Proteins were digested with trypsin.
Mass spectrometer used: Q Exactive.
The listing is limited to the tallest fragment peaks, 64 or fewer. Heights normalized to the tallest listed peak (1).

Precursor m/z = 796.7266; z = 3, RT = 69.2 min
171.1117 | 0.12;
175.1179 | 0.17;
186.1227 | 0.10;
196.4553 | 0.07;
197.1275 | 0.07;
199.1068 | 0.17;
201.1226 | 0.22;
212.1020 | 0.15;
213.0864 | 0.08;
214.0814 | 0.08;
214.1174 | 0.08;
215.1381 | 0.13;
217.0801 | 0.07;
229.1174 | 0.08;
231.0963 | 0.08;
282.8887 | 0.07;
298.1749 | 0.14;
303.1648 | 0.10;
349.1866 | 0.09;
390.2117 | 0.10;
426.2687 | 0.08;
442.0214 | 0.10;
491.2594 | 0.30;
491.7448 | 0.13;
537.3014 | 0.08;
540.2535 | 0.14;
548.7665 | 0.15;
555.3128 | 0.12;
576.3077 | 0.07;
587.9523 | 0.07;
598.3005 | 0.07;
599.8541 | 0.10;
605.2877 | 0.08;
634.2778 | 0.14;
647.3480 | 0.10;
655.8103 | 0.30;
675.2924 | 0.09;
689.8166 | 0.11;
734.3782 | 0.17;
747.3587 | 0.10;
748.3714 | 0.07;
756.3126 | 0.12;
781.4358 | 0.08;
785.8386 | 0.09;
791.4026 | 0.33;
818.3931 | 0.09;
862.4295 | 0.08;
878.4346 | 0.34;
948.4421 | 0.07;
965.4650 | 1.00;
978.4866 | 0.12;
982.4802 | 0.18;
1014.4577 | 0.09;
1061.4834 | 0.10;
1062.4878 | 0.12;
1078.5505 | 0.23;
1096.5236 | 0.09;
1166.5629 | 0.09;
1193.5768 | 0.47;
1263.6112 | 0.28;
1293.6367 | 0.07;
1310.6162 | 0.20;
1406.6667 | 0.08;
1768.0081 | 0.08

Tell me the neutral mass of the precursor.
2387.158 Da [(m/z − 1.00728) × 3].

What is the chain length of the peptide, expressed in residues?
Peptide length = 23 residues.

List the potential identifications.
1. TPVKEPNSENVDISSGSGVTGWK: 0.99

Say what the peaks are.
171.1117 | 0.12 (a2);
175.1179 | 0.17 (unknown);
186.1227 | 0.10 (int. NV-CO);
196.4553 | 0.07 (unknown);
197.1275 | 0.07 (int. PV);
199.1068 | 0.17 (b2);
201.1226 | 0.22 (int. IS);
212.1020 | 0.15 (int. PN);
213.0864 | 0.08 (unknown);
214.0814 | 0.08 (unknown);
214.1174 | 0.08 (int. NV);
215.1381 | 0.13 (unknown);
217.0801 | 0.07 (int. SE);
229.1174 | 0.08 (int. DI);
231.0963 | 0.08 (unknown);
282.8887 | 0.07 (unknown);
298.1749 | 0.14 (b3);
303.1648 | 0.10 (unknown);
349.1866 | 0.09 (unknown);
390.2117 | 0.10 (y3);
426.2687 | 0.08 (b4);
442.0214 | 0.10 (unknown);
491.2594 | 0.30 (y4);
491.7448 | 0.13 (b9++);
537.3014 | 0.08 (b5-H2O);
540.2535 | 0.14 (b10-NH3++);
548.7665 | 0.15 (b10++);
555.3128 | 0.12 (b5);
576.3077 | 0.07 (unknown);
587.9523 | 0.07 (unknown);
598.3005 | 0.07 (b11++);
599.8541 | 0.10 (unknown);
605.2877 | 0.08 (unknown);
634.2778 | 0.14 (unknown);
647.3480 | 0.10 (y6);
655.8103 | 0.30 (b12++);
675.2924 | 0.09 (unknown);
689.8166 | 0.11 (unknown);
734.3782 | 0.17 (y7);
747.3587 | 0.10 (b14-NH3++);
748.3714 | 0.07 (unknown);
756.3126 | 0.12 (unknown);
781.4358 | 0.08 (unknown);
785.8386 | 0.09 (unknown);
791.4026 | 0.33 (y8);
818.3931 | 0.09 (unknown);
862.4295 | 0.08 (unknown);
878.4346 | 0.34 (y9);
948.4421 | 0.07 (y10-NH3);
965.4650 | 1.00 (y10);
978.4866 | 0.12 (unknown);
982.4802 | 0.18 (b9);
1014.4577 | 0.09 (unknown);
1061.4834 | 0.10 (unknown);
1062.4878 | 0.12 (unknown);
1078.5505 | 0.23 (y11);
1096.5236 | 0.09 (b10);
1166.5629 | 0.09 (unknown);
1193.5768 | 0.47 (y12);
1263.6112 | 0.28 (unknown);
1293.6367 | 0.07 (unknown);
1310.6162 | 0.20 (b12);
1406.6667 | 0.08 (unknown);
1768.0081 | 0.08 (unknown)

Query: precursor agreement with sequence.
The error is -1.1 ppm, given a calculated m/z of 796.7274.